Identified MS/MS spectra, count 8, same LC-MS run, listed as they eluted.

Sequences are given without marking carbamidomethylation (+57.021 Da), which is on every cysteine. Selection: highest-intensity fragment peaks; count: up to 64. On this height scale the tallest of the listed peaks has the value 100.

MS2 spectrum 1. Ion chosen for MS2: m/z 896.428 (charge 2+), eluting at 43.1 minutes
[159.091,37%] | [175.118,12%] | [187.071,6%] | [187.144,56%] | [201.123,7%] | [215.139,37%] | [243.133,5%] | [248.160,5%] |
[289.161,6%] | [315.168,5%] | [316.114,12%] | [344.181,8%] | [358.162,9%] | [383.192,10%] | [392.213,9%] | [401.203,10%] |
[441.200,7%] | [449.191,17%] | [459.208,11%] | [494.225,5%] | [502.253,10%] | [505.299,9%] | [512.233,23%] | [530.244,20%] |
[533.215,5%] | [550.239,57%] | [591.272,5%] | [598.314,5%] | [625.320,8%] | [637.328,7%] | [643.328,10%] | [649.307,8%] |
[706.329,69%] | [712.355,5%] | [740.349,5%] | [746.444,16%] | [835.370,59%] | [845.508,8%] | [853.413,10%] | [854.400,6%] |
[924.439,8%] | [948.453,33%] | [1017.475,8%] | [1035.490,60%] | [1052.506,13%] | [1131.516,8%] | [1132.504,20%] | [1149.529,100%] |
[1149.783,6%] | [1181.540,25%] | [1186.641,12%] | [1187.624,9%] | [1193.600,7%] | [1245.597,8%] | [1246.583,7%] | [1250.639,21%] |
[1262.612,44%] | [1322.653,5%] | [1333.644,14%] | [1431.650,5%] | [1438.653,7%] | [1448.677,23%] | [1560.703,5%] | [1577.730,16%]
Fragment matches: 175.118 [y1]; 187.071 [int(DA)]; 187.144 [a2]; 201.123 [int(SL)]; 215.139 [b2]; 243.133 [int(LE)]; 289.161 [y2]; 315.168 [int(LNS)]; 316.114 [int(EDA)]; 344.181 [b3]; 358.162 [int(LED)]; 441.200 [b4-H2O]; 449.191 [y3]; 459.208 [b4]; 502.253 [a5]; 512.233 [b5-H2O]; 530.244 [b5]; 533.215 [y4-NH3]; 550.239 [y4]; 625.320 [b6-H2O]; 643.328 [b6]; 649.307 [y5]; 706.329 [y6]; 740.349 [b7-NH3]; 835.370 [y7]; 948.453 [y8]; 1017.475 [y9-H2O]; 1035.490 [y9]; 1131.516 [y10-H2O]; 1132.504 [y10-NH3]; 1149.529 [y10]; 1245.597 [y11-NH3]; 1262.612 [y11]; 1333.644 [y12]; 1431.650 [y13-NH3]; 1448.677 [y13]; 1560.703 [y14-NH3]; 1577.730 [y14]
ID: TLEDALNSLEGVTCNR [99%]

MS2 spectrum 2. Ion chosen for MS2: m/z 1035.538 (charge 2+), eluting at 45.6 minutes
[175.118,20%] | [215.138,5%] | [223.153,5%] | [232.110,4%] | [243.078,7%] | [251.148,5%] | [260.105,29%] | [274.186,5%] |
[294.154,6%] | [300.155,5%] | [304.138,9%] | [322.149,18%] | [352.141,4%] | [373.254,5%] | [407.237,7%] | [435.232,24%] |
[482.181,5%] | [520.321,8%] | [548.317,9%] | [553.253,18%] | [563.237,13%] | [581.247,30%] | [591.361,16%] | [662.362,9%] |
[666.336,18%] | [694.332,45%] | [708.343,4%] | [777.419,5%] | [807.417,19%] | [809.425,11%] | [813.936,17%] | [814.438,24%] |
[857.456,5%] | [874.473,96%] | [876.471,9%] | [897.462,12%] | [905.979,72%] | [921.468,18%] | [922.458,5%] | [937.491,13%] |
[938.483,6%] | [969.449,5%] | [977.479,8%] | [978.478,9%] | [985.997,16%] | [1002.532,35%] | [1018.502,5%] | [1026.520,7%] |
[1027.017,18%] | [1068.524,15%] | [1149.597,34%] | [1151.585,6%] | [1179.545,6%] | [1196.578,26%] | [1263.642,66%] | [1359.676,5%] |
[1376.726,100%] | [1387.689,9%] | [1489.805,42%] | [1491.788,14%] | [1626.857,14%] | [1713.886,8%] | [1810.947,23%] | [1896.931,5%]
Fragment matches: 175.118 [y1]; 223.153 [int(HI-CO)]; 232.110 [a2]; 251.148 [int(HI)]; 260.105 [b2]; 274.186 [y2]; 304.138 [int(PSH-H2O)]; 322.149 [int(PSH)]; 373.254 [y3]; 435.232 [int(PSHI)]; 482.181 [int(CPSH)]; 520.321 [y4]; 548.317 [int(PSHIL)]; 553.253 [a5]; 563.237 [b5-H2O]; 581.247 [b5]; 591.361 [y5]; 662.362 [int(PSHILN)]; 666.336 [a6]; 694.332 [b6]; 777.419 [y7]; 807.417 [b7]; 813.936 [y14^2]; 814.438 [y14^2 isotope]; 857.456 [y15^2]; 874.473 [y8]; 897.462 [y16-NH3^2]; 905.979 [y16^2]; 977.479 [y17-NH3^2]; 985.997 [y17^2]; 1002.532 [y9]; 1026.520 [parent-H2O^2]; 1027.017 [parent-NH3^2]; 1068.524 [b9]; 1149.597 [y10]; 1179.545 [b10-NH3]; 1196.578 [b10]; 1263.642 [y11]; 1376.726 [y12]; 1489.805 [y13]; 1626.857 [y14]; 1713.886 [y15]; 1810.947 [y16]
ID: VCPSHILNFQPGEAFVVR [99%]

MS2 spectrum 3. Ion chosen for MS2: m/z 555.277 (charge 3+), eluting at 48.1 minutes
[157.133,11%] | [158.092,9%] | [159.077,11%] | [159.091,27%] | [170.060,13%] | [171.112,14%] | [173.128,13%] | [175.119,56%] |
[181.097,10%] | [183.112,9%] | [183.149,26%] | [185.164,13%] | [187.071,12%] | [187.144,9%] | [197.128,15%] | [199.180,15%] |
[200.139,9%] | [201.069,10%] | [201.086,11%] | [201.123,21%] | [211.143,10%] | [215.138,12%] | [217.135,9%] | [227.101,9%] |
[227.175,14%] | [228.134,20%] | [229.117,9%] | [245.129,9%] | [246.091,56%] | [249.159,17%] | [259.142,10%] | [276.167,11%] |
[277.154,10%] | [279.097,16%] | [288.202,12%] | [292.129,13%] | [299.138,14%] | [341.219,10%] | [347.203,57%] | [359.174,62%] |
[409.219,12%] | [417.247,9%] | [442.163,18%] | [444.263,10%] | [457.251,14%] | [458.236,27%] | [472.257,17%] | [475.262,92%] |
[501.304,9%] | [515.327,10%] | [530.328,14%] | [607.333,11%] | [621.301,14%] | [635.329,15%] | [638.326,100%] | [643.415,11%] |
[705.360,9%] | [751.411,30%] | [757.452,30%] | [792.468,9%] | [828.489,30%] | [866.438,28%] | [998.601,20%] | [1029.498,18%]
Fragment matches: 158.092 [y1-NH3]; 175.119 [y1]; 199.180 [int(LI-CO)]; 200.139 [int(NL-CO)]; 201.123 [int(DL-CO)]; 227.175 [int(LI)]; 228.134 [int(NL)]; 229.117 [int(DL)]; 246.091 [b2]; 249.159 [int(IY-CO)]; 259.142 [y2-NH3]; 276.167 [y2]; 277.154 [int(IY)]; 279.097 [int(YD)]; 292.129 [int(YQ)]; 341.219 [int(NLI)]; 347.203 [y3]; 359.174 [b3]; 442.163 [int(YYD)]; 444.263 [a4]; 457.251 [y4-H2O]; 458.236 [y4-NH3]; 472.257 [b4]; 475.262 [y4]; 621.301 [y5-NH3]; 635.329 [b5]; 638.326 [y5]; 751.411 [y6]; 866.438 [y7]; 1029.498 [y8]
ID: MNLIYYDLYQATR [99%]

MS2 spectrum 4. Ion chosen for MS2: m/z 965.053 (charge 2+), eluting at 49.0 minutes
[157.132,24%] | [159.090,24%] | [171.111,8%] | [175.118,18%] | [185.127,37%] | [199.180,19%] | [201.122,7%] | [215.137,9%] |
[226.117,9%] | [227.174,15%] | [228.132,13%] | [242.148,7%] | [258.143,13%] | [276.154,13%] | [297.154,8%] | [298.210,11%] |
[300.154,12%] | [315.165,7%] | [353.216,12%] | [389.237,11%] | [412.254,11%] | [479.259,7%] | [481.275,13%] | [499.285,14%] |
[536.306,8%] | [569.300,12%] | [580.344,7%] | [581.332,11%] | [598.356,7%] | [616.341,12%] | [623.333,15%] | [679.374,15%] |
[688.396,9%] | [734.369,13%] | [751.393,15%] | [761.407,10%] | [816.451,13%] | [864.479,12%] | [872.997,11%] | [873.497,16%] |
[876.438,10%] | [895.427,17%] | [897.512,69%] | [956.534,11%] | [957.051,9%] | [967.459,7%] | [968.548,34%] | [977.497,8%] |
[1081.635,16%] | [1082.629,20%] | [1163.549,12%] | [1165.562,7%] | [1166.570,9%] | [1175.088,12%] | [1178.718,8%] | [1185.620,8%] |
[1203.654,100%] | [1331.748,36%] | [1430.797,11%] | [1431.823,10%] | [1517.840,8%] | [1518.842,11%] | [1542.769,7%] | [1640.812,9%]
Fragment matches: 157.132 [a2]; 185.127 [b2]; 199.180 [int(IL-CO)]; 227.174 [int(IL)]; 228.132 [int(LN)]; 242.148 [int(LQ)]; 258.143 [y2-H2O]; 276.154 [y2]; 297.154 [int(LNS-H2O)]; 298.210 [b3]; 315.165 [int(LNS)]; 389.237 [y3]; 412.254 [b4]; 481.275 [b5-H2O]; 499.285 [b5]; 536.306 [y4]; 580.344 [b6-H2O]; 581.332 [b6-NH3]; 598.356 [b6]; 623.333 [y5]; 688.396 [b13-H2O^2]; 734.369 [y6-NH3]; 751.393 [y6]; 816.451 [y14^2]; 864.479 [y7]; 872.997 [y15^2]; 873.497 [y15^2 isotope]; 956.534 [parent-NH3^2]; 1178.718 [b11]; 1203.654 [y10]; 1331.748 [y11]; 1517.840 [y13]; 1518.842 [y13 isotope]
ID: AILNSVKPELLQSFLEK [99%]

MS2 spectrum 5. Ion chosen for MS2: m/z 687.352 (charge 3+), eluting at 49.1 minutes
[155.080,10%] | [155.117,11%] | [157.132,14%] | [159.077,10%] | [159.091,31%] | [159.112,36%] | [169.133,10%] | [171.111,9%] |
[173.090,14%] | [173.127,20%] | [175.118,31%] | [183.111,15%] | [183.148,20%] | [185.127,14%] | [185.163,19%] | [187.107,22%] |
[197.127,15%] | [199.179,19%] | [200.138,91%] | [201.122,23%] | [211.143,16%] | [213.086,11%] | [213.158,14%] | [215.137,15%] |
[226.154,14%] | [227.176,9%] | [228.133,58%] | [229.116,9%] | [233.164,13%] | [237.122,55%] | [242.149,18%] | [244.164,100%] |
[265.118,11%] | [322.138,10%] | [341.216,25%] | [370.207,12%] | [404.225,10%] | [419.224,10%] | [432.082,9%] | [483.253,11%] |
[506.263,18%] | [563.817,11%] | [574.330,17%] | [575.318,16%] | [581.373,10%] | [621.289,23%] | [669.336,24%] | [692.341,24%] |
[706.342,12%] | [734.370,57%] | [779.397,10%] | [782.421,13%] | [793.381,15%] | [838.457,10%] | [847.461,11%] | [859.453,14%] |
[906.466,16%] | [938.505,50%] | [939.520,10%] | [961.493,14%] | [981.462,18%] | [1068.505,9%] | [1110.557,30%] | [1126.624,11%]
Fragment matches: 200.138 [a2]; 226.154 [y2-H2O]; 228.133 [b2]; 244.164 [y2]; 341.216 [b3]; 370.207 [int(LQQ)]; 506.263 [y4]; 621.289 [y5]; 734.370 [y6]; 847.461 [y7]; 961.493 [y8]
ID: NILQQLQNM(+15.99)NIIDFDPK [99%]

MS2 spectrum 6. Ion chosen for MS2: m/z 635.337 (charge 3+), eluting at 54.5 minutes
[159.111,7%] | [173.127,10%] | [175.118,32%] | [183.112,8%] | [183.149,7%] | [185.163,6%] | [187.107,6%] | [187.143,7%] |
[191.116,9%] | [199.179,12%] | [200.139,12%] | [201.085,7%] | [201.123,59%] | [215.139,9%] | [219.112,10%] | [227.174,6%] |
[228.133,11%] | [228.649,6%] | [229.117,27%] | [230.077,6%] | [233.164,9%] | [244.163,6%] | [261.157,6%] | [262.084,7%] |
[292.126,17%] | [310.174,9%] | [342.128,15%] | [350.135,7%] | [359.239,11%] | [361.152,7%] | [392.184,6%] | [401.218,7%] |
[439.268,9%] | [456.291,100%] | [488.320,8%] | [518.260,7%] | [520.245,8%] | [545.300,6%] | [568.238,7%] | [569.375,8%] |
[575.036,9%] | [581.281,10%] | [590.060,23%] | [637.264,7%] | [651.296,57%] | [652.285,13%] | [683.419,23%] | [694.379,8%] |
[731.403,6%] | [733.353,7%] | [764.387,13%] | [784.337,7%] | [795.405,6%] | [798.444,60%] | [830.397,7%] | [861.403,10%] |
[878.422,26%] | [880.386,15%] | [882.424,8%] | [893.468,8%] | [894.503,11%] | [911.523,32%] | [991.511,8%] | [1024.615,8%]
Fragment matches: 175.118 [y1]; 199.179 [int(IL-CO)]; 200.139 [int(QV-CO)]; 201.123 [a2]; 227.174 [int(IL)]; 228.133 [int(QV)]; 228.649 [y4^2]; 229.117 [b2]; 230.077 [int(DN)]; 262.084 [int(NM(+15.99))]; 292.126 [int(YQ)]; 359.239 [y3]; 361.152 [int(VNM(+15.99))]; 392.184 [b3]; 439.268 [y4-NH3]; 456.291 [y4]; 520.245 [b4]; 569.375 [y5]; 683.419 [y6]; 733.353 [b6]; 798.444 [y7]; 880.386 [b7]; 894.503 [y8-NH3]; 911.523 [y8]; 1024.615 [y9]
ID: DLYQVNM(+15.99)ILDNLPALR [99%]

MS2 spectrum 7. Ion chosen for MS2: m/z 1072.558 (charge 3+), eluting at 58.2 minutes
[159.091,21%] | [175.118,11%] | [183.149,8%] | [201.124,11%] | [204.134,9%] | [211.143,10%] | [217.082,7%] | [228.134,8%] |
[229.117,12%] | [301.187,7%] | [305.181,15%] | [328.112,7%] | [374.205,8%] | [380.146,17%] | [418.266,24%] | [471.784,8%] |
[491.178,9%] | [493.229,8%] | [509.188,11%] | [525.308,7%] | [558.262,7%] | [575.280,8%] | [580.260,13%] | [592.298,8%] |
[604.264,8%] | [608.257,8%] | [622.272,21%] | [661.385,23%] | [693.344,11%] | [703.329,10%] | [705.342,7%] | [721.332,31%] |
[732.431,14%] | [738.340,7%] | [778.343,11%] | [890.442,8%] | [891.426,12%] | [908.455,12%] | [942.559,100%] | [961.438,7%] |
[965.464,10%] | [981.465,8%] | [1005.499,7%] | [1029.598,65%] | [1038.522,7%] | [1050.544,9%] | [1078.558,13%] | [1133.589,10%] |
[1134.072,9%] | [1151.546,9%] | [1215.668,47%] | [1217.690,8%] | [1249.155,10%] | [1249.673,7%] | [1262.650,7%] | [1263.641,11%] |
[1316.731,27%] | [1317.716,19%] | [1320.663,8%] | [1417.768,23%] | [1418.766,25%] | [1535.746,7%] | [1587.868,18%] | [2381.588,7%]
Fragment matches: 159.091 [immonium W]; 183.149 [int(LP-CO)]; 201.124 [a2]; 204.134 [y2]; 211.143 [int(LP)]; 217.082 [int(ES)]; 228.134 [int(GIG)]; 229.117 [b2]; 305.181 [y3]; 374.205 [int(YLP)]; 380.146 [int(SEY)]; 418.266 [y4]; 471.784 [y10^2]; 493.229 [int(SEYL)]; 509.188 [int(ESEY)]; 575.280 [int(PLYSN)]; 580.260 [a5]; 608.257 [b5]; 661.385 [y7]; 693.344 [a6]; 703.329 [b6-H2O]; 721.332 [b6]; 732.431 [y8]; 738.340 [int(PLYSNY)]; 942.559 [y10]; 1029.598 [y11]; 1134.072 [y22-H2O^2]; 1215.668 [y12]; 1316.731 [y13]; 1417.768 [y14]; 1418.766 [y14 isotope]; 1587.868 [y16]
ID: VESEYLPLYSNYGIGLTTWSPLASGVLTGK [90%]

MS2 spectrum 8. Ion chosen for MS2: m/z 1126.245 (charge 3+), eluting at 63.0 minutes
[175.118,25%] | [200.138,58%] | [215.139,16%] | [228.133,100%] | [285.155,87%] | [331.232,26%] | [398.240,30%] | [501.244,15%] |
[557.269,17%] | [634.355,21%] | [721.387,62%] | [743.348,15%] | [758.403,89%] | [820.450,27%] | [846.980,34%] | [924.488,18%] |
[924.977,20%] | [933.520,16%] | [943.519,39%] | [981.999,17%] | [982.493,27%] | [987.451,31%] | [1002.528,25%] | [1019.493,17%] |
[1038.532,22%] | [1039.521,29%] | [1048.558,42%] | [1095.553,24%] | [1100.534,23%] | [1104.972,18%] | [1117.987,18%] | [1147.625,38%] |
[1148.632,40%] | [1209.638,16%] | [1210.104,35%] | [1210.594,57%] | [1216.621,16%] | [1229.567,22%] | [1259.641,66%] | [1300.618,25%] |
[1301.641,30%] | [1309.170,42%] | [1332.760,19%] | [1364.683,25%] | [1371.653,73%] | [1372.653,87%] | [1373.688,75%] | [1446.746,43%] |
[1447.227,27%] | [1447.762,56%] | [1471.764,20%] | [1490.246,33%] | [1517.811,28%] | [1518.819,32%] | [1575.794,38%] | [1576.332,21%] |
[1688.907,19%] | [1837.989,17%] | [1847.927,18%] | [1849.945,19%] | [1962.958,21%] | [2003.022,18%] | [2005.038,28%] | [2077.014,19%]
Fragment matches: 200.138 [a2]; 228.133 [b2]; 285.155 [b3]; 331.232 [y3]; 398.240 [b4]; 758.403 [y8]; 924.488 [y18^2]; 943.519 [y10]; 981.999 [y19^2]; 982.493 [y19^2 isotope]; 1038.532 [y20^2]; 1210.104 [y23^2]; 1259.641 [y24^2]; 1301.641 [b24-NH3^2]; 1309.170 [y25^2]; 1364.683 [y26-NH3^2]; 1446.746 [y27^2]; 1471.764 [y15]; 1490.246 [y28^2]; 1847.927 [y18]; 1962.958 [y19]
ID: NLGLSFQVVDDILDFTQSAEQLGKPAGSDLAK [90%]

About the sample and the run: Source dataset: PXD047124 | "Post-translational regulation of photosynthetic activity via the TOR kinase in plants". This one is from Nicotiana benthamiana. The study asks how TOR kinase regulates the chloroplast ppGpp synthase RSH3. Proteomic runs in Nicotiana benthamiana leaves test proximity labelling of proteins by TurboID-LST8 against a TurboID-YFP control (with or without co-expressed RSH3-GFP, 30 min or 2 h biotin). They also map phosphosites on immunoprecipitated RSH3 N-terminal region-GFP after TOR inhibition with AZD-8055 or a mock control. Recorded for this sample: material: leaf; treatment: biotin labelling; time: 30 min; extract: streptavidin enrichment of biotinylated proteins. Digest: trypsin. Measured on Q Exactive (HCD).